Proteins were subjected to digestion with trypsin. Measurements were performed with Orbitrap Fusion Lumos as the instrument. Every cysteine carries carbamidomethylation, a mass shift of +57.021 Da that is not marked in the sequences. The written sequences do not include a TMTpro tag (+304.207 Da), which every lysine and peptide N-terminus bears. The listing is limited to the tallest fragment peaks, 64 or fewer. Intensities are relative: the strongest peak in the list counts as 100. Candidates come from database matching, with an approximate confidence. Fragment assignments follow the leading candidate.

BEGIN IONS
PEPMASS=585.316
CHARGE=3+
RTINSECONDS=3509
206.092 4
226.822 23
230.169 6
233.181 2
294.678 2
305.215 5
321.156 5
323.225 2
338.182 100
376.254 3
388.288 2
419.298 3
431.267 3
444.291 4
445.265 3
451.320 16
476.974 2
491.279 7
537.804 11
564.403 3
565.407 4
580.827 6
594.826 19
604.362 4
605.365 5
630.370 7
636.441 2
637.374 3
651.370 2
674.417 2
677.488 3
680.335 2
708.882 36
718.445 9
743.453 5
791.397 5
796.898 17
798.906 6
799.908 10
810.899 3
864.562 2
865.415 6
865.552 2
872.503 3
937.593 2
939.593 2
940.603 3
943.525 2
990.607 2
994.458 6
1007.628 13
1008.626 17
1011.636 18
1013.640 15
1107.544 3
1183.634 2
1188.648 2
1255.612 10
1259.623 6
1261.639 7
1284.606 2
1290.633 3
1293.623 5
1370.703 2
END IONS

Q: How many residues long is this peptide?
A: A total of 11 residues.

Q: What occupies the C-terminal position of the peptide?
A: R, that is, arginine.

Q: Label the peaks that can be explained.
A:
mz,ion
338.182,y2 +YR
680.335,y5 +NID
865.415,y7 +AN
994.458,y8 +E
1107.544,y9 +L
1293.623,y10 +W
445.265,b4++
537.804,b6++ +AN
1188.648,b7 +N
594.826,b7++
651.370,b8++ +I
708.882,b9++ +D
321.156,y2-NH3
630.370,b2-NH3
743.453,b3-NH3
872.503,b4-NH3
943.525,b5-NH3
305.215,tag ion

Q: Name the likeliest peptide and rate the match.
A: RWLEANNIDYR
Certainty: 0.99
Alternative assignments: none

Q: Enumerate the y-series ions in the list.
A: y2, y5, y7, y8, y9 and y10.